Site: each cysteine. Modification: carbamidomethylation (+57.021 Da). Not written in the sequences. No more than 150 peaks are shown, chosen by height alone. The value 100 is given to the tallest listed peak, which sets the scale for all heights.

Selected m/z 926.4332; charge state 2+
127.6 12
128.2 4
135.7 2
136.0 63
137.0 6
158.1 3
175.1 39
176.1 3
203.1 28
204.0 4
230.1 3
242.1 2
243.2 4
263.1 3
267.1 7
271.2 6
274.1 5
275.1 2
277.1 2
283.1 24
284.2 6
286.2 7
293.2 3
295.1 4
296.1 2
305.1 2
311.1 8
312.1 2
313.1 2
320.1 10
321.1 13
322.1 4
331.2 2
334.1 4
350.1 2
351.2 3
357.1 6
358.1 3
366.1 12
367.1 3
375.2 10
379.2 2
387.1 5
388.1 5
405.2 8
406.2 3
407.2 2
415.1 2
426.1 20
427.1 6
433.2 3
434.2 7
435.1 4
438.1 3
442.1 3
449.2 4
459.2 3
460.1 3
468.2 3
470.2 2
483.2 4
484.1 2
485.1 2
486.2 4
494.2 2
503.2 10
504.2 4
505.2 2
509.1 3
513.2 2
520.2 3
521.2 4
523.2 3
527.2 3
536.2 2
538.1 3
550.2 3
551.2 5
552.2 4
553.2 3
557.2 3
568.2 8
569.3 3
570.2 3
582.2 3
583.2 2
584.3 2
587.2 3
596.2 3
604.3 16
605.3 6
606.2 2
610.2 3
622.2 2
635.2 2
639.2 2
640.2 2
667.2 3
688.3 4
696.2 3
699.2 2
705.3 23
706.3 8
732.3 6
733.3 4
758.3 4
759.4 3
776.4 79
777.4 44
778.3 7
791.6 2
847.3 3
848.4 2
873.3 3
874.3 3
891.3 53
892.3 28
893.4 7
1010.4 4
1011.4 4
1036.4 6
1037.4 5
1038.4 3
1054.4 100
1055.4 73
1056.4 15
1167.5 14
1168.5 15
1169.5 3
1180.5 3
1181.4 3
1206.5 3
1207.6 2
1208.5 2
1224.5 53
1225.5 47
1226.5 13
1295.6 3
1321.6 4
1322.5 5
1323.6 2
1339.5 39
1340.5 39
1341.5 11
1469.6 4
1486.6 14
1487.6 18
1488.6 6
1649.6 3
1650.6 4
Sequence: AMYFDGLYDATTQTVR
Match confidence: 0.99
Mods: none; Elemental formula: C82H122N20O27S; Cleavages seen: 13 of 15; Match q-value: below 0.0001; From protein: Photosystem antenna protein-like (Tery_1667, Q114Y6); Residues: 160-175; Measured neutral mass: 1850.852 Da; Residues the ladder does not order: A1-M2, V15-R16
Annotated peaks: imm(Y) 136.0, y1-17 158.1, y1 or a2 175.1, b2 203.1, y2 274.1, y3-18 357.1, b3 366.1, b3 13C 367.1, y3 375.2, y4-17 486.2, y4 503.2, y4 13C 504.2, b4 513.2, y5-17 587.2, y5 604.3, y5 13C 605.3, b5-18 610.2, b6-18 667.2, y6-17 688.3, y6 705.3, y6 13C 706.3, y7-18 758.3, y7 776.4, y7 13C 777.4, y8-18 873.3, y8-17 874.3, y8 891.3, y8 13C 892.3, y9-18 1036.4, y9 1054.4, y9 13C 1055.4, y10 1167.5, y11 1224.5, y11 13C 1225.5, y12 1339.5, y12 13C 1340.5, y13-17 1469.6, y13 1486.6

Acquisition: In terms of species, the sample is from Trichodesmium erythraeum IMS101. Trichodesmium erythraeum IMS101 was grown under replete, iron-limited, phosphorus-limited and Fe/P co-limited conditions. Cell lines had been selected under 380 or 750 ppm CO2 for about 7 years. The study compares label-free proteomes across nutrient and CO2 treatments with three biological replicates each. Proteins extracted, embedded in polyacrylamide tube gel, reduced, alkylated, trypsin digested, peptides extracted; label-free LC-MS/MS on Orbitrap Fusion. Protein cleavage by trypsin. Data were collected on Orbitrap Fusion. Low-resolution MS/MS; allow 0.5 m/z on fragment masses.